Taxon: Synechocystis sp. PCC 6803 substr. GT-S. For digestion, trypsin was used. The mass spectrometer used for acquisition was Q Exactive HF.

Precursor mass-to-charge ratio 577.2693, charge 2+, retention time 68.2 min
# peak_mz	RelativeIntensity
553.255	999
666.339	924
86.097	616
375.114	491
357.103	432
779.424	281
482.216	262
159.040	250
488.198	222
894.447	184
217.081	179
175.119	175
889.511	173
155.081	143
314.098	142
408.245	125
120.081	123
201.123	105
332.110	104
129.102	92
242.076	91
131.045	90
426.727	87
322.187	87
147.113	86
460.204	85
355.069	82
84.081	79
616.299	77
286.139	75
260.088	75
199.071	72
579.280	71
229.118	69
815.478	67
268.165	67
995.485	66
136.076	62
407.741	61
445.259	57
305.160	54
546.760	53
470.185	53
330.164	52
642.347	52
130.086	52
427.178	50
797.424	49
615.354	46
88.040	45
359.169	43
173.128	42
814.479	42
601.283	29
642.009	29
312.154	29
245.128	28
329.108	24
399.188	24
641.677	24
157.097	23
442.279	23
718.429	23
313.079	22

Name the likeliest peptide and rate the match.
[Carbamyl]-DTDLLAC[Carbamidomethyl]FR
Confidence: 0.90

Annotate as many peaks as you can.
86.10 imm. L/I; 88.04 imm. D; 120.08 imm. F; 131.05 a1; 159.04 b1; 175.12 y1; 199.07 int. TD-H2O; 201.12 int. DL-CO; 217.08 int. TD; 229.12 int. DL; 242.08 b2-H2O; 260.09 b2; 305.16 y2-NH3; 312.15 int. TDL-H2O; 322.19 y2; 330.16 int. TDL; 357.10 b3-H2O; 375.11 b3; 460.20 a4; 470.19 b4-H2O; 482.22 y3; 488.20 b4; 553.26 y4; 601.28 b5; 666.34 y5; 779.42 y6; 894.45 y7

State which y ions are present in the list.
y1, y2, y3, y4, y5, y6 and y7.

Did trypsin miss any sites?
Missed cleavages: none.